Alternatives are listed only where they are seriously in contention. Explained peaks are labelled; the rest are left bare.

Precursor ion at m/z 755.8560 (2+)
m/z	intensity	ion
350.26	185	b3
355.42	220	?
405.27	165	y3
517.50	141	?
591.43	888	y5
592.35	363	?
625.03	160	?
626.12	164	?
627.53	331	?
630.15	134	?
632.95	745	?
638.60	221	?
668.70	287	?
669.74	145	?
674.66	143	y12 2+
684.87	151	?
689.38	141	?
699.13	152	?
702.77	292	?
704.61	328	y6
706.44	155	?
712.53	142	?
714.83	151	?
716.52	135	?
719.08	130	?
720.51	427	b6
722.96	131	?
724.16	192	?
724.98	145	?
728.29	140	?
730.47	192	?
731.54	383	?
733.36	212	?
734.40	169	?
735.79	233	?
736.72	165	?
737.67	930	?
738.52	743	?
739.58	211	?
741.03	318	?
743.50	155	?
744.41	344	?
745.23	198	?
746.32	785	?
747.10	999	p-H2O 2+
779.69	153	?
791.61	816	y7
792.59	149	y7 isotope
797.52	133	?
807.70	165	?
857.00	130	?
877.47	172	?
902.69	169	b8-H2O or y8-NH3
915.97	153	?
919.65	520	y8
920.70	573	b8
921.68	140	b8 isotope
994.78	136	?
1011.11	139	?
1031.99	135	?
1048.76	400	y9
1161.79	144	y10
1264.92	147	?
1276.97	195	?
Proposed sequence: YADLEQSLGETER
Certainty: almost certain, 99%
Chemical formula: C63H99N17O26 | Theoretical neutral mass: 1509.6947 Da | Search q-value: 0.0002 | Protein's organism: Selaginella moellendorffii | Observed mass: 1509.697 Da

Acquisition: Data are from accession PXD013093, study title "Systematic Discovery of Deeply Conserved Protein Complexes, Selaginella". Species sampled: Selaginella moellendorffii. Experimental condition: run type: fraction series; material: green tissue; extract: native protein extract, size exclusion chromatography; fraction: SEC fraction 04. The protease here was trypsin. The mass spectrometer was Orbitrap Fusion Lumos. Expect fragment mass errors of up to 0.5 m/z.